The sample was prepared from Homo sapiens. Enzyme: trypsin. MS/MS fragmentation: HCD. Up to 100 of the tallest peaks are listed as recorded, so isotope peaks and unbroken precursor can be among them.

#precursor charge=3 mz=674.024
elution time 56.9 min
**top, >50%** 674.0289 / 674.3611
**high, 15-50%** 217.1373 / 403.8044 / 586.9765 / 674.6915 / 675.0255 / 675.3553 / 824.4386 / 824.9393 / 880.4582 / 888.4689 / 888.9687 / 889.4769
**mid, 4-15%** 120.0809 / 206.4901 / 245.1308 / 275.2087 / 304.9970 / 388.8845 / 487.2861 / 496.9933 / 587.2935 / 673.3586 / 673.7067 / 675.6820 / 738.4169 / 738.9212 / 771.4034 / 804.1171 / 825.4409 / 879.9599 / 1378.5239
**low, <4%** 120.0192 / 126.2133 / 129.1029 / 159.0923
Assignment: MLQGN(deam)LKETLFAWPDKK, 0.90
Modifications: deamidation on N5 | Calculated monoisotopic mass: 2019.0499 Da | From protein: Cysteine dioxygenase type 1 (CDO1, Q16878) | Protein's organism: Homo sapiens | Residues whose order the peaks leave open: M1-L2, G4-N5, L6-W13, P14-D15
What each peak is:
120.0809,F immonium
129.1029,y1-H2O
159.0923,W immonium
217.1373,a2
245.1308,b2
275.2087,y2
487.2861,y4
738.4169,y12++
738.9212,y12++ iso1
824.4386,y14++
824.9393,y14++ iso1
825.4409,y14++ iso2
879.9599,y15-NH3++
880.4582,y15-NH3++ iso1
888.4689,y15++
888.9687,y15++ iso1
889.4769,y15++ iso2